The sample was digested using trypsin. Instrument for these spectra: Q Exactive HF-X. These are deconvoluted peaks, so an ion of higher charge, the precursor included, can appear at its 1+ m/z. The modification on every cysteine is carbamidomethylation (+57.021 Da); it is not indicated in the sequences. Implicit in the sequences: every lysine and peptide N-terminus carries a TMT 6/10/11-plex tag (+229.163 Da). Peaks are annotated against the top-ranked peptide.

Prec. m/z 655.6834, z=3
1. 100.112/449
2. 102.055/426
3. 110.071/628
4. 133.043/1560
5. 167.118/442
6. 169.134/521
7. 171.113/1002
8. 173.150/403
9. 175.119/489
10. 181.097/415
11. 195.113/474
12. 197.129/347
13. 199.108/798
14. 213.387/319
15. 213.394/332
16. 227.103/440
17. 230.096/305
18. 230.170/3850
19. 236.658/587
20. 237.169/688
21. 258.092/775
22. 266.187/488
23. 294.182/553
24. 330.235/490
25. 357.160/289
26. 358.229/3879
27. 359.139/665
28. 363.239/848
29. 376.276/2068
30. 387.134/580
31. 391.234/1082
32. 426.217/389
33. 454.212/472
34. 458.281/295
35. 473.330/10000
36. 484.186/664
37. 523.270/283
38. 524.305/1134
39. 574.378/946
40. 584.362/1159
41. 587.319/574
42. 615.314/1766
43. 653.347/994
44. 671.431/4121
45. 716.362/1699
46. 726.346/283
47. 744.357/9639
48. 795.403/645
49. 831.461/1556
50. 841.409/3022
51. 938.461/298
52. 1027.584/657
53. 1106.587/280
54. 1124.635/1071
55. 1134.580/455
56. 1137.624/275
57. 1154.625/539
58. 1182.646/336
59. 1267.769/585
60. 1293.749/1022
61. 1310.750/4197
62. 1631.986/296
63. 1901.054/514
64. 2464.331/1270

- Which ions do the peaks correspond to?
  376.276 = y1 +K, 473.330 = y2 +P, 237.169 = y2 2+, 574.378 = y3 +T, 671.431 = y4 +P, 831.461 = y5 +C, 1027.584 = y7 +PV, 1124.635 = y8 +P, 358.229 = b1 +Q, 615.314 = b3 +PC, 744.357 = b4 +Q[+0.9840], 841.409 = b5 +P, 938.461 = b6 +P, 1134.580 = b8 +PV, 795.403 = y12-H2O 2+, 726.346 = b4-H2O, 330.235 = a1, 587.319 = a3, 716.362 = a4, 1106.587 = a8, 167.118 = int. PP-CO, 169.134 = int. PV-CO, 171.113 = int. PT-CO, 181.097 = int. PT-H2O, 195.113 = int. PP, 197.129 = int. PV, 199.108 = int. PT, 227.103 = int. Q[+0.9840]P, 230.096 = int. PC-CO, 258.092 = int. PC, 294.182 = int. PPV, 357.160 = int. PVC, 359.139 = int. CPT, 387.134 = int. PCQ[+0.9840], 391.234 = int. PPPV, 454.212 = int. PPVC, 484.186 = int. PCQ[+0.9840]P, 133.043 = C(cam) immonium, 230.170 = whole tag

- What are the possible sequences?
  * QPCQ[+0.9840]PPPVCPTPK - 0.99

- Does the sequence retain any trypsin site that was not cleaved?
  No site was missed.

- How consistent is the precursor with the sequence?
  Theoretical m/z = 655.6828, thus error = +0.9 ppm.

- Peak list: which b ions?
  b1, b3, b4, b5, b6 and b8.

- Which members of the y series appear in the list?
  y1, y2, y3, y4, y5, y7 and y8.